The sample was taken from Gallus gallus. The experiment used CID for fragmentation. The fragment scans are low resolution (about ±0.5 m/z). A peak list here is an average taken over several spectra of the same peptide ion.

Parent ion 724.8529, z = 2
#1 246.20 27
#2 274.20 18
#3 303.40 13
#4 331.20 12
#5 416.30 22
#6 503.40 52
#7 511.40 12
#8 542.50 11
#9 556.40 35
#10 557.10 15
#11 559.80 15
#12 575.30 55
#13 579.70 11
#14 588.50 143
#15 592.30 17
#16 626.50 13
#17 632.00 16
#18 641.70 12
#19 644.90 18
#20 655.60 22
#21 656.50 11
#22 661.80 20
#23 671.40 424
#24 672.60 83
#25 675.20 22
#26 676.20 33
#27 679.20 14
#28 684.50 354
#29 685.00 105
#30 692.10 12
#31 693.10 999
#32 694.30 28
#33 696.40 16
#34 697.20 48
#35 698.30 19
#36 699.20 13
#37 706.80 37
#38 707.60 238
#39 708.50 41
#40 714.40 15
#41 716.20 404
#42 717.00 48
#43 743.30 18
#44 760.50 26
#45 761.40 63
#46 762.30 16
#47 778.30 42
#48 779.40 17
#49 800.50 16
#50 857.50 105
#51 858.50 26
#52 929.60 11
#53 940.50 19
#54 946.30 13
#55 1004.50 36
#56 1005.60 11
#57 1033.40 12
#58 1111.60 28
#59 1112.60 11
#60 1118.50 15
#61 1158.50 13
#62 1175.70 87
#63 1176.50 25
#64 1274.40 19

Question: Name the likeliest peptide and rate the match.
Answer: C(+57.02)IGNM(+15.99)GEPASLKR - 0.99

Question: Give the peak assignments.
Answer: 246.20 is a2; 416.30 is y3; 503.40 is y4; 556.40 is y5-H2O; 575.30 is b5-NH3; 588.50 is y11^2; 671.40 is y6; 672.60 is y6 M+1; 716.20 is p-H2O^2; 761.40 is b7-NH3; 762.30 is b7-NH3 M+1; 778.30 is b7; 779.40 is b7 M+1; 857.50 is y8; 858.50 is y8 M+1; 1004.50 is y9; 1005.60 is y9 M+1; 1175.70 is y11; 1176.50 is y11 M+1

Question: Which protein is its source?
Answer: Vitellogenin-2 (VTG2, P02845), residues 483 to 495.

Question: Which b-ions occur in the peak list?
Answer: b7.